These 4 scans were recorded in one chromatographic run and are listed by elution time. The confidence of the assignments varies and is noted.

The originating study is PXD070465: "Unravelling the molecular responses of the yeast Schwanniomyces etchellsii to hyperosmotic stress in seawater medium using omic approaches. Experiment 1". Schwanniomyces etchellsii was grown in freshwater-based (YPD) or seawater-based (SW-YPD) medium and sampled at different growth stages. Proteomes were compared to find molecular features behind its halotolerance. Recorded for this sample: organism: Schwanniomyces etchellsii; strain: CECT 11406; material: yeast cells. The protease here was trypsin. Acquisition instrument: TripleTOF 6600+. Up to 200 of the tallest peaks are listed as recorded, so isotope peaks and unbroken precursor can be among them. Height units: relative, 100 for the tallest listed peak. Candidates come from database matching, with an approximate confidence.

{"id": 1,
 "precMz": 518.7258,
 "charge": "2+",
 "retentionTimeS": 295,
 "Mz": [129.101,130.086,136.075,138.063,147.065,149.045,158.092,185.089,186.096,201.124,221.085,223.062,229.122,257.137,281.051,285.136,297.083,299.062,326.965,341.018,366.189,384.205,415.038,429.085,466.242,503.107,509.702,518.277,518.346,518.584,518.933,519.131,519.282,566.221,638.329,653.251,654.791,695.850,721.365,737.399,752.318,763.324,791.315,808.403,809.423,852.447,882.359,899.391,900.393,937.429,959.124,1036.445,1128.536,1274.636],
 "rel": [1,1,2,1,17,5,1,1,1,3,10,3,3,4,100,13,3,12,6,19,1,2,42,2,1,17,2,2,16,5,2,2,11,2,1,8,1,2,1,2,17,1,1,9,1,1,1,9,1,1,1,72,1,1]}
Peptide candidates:
1. HFVSC(+57.02)C(+57.02)AR (0.90)
Neutral mass: 1035.437 Da
Fragment ions:
y4 566.221
y5 +S 653.251
y6 +V 752.318
y7 +F 899.391
b2 +HF 285.136
b3 +V 384.205
y1-NH3 158.092
y7-NH3 882.359
parent 1036.445
y7 isotope 900.393

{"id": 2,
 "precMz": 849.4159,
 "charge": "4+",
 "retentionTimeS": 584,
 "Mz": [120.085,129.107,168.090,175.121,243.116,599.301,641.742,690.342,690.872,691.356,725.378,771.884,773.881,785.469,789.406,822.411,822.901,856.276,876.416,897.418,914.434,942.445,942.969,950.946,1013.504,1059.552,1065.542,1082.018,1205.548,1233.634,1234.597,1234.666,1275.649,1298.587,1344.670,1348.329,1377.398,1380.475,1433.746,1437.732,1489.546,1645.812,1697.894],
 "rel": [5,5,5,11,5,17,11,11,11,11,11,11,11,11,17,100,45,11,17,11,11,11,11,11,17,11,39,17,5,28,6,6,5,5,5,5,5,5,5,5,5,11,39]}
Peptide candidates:
1. SSPSSPRPTPAPAFNQEPSGAANESGERPSTKR (0.60)
2. other (0.40)
Neutral mass: 3393.634 Da
Fragment ions:
y1 +R 175.121
y15(2+) 773.881
y16(2+) +P 822.411
y18(2+) +QE 950.946
b11 1065.542
b13 +PA 1233.634
b17(2+) 876.416
y18-NH3(2+) 942.445
y32-NH3(2+) 1645.812

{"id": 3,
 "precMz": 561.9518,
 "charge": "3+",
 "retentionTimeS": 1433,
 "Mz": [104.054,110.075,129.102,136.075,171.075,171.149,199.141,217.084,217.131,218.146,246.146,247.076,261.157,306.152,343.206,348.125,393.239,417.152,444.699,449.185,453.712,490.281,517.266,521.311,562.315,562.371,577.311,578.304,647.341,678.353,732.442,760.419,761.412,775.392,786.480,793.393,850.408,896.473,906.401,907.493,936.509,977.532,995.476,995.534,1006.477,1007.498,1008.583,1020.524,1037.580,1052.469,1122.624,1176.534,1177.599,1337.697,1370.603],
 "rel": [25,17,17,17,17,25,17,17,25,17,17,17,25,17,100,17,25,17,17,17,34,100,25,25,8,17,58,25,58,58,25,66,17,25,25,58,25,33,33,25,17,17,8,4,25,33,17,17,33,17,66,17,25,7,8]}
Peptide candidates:
1. LKEEFIMDTSFPAR (0.99)
Neutral mass: 1682.834 Da
Fragment ions:
y3 +PAR 343.206
y4 +F 490.281
y5 +S 577.311
y6 +T 678.353
y7 +D 793.393
b5 647.341
b6 +I 760.419
b8 +MD 1006.477
y8-H2O 906.401
y8-H2O(2+) 453.712
b10-H2O 1176.534
internal MD 247.076
internal FI 261.157
internal MDT 348.125
imm. M 104.054

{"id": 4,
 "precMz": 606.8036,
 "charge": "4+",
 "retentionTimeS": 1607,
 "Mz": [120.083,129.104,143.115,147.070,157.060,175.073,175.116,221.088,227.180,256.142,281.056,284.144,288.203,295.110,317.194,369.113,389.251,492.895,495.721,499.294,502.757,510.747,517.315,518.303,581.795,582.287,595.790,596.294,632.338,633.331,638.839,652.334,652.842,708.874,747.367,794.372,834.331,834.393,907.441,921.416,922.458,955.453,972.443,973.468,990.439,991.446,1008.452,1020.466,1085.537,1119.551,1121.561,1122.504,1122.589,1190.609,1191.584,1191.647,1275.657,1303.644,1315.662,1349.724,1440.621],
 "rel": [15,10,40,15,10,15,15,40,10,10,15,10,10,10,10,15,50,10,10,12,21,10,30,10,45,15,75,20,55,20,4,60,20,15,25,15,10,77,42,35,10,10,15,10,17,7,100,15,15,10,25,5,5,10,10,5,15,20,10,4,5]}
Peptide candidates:
1. AVSFHHDLPWILSSSDDQTIR (0.99)
Neutral mass: 2423.185 Da
Fragment ions:
y1 +R 175.116
y2 +I 288.203
y3 +T 389.251
y4 +Q 517.315
y5 +D 632.338
y6 +D 747.367
y7 +S 834.393
y8 +S 921.416
y9 +S 1008.452
y10 +L 1121.561
b7 794.372
b8 +L 907.441
b9(2+) +P 502.757
b10(2+) +W 595.790
b11 +I 1303.644
b11(2+) 652.334
b12(2+) +L 708.874
y4-H2O 499.294
y9-H2O 990.439
y9-H2O(2+) 495.721
a2 143.115
a11 1275.657
internal SS-H2O 157.060
internal SS 175.073
imm. F 120.083
b10(2+) isotope 596.294
y9-H2O isotope 991.446